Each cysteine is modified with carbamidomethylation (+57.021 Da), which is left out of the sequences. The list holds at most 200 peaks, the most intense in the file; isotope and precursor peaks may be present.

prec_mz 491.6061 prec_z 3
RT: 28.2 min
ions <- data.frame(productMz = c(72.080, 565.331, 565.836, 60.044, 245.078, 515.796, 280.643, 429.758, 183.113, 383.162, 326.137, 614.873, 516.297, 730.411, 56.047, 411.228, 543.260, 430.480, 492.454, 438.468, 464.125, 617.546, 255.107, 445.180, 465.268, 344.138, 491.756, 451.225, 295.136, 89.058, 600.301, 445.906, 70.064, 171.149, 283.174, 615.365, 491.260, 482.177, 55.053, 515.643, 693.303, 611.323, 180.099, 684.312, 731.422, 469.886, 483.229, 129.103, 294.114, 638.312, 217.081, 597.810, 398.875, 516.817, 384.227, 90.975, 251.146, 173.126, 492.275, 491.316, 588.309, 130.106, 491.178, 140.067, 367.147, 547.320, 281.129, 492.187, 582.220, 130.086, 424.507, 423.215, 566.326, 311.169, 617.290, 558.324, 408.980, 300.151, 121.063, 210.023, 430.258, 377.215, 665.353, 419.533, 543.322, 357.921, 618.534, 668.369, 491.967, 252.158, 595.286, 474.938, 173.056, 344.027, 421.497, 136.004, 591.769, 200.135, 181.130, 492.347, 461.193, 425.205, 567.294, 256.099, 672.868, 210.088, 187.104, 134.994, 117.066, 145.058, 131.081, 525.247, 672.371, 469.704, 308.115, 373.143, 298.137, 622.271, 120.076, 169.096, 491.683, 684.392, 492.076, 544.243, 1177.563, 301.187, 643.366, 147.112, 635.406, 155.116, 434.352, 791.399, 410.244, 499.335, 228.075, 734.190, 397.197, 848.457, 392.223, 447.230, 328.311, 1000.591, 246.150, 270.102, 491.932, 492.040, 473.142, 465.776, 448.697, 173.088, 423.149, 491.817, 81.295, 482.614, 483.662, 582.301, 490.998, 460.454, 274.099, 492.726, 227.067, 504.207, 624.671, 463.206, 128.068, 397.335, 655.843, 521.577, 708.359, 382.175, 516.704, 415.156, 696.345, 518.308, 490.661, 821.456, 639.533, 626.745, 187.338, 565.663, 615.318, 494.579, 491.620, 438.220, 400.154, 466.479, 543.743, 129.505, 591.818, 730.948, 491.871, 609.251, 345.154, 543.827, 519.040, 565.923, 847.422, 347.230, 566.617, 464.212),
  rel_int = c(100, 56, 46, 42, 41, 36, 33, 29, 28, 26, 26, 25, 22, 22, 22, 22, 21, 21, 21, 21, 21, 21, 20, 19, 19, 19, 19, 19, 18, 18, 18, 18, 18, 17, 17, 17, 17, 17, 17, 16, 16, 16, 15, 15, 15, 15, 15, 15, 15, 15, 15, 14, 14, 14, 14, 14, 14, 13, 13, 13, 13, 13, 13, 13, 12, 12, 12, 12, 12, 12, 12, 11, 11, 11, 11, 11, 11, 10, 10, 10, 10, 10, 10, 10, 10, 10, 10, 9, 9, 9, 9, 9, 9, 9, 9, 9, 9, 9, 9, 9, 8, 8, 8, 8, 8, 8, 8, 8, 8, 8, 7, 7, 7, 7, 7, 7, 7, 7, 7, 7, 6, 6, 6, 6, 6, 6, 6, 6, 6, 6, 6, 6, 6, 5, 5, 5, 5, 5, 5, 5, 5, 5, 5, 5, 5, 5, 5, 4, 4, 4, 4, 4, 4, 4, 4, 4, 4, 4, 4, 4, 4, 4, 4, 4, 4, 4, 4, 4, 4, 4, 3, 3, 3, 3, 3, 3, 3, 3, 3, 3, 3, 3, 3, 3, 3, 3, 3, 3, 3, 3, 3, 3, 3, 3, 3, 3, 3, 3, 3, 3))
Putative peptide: EDVVTAKPGQTISK
Chance of being right: 99%
Theoretical neutral mass: 1471.7882 Da; Explained intensity: 28%; Source protein: Inosine-5'-monophosphate dehydrogenase (guaB, I3R435); Residues whose order the peaks leave open: P8-T11, I12-S13
Assignments: immonium V 72.08 | y(11)^2 565.33 | y(11)^2 13C 565.84 | immonium S 60.04 | b(2) 245.08 | y(10)^2 515.80 | y(8)^2 429.76 | b(3)-18 326.14 | y(12)^2 614.87 | y(10)^2 13C 516.30 | y(7) 730.41 | y(9)^2 465.27 | immonium P 70.06 | int. KPG 283.17 | b(12)-18^2 611.32 | y(1)-18 129.10 | a(2) 217.08 | y(1)-17 130.09 | y(5)-18 558.32 | y(8)^2 13C 430.26 | b(4)-18 425.21 | y(13)^2 13C 672.87 | y(13)^2 672.37 | int. TAK 301.19 | y(1) 147.11 | y(12)^3 410.24 | b(2)-18 227.07 | y(3) 347.23

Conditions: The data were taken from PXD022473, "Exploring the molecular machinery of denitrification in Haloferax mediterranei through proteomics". Organism: Haloferax mediterranei ATCC 33500. Sample details: strain: R-4 (ATCC 33500); material: membrane fraction (detergent micelles); genotype: wild type; treatment: anaerobic with 50 mM nitrate (denitrifying); time: 6 days anaerobic incubation; medium: 20% salt water with 0.5% yeast extract; extract: Triton X-100 solubilised membrane proteins; method: reversed-phase peptide LC, positive ESI QTOF, Auto MS/MS. The proteins had been digested by trypsin. Fragment ions were generated by CID.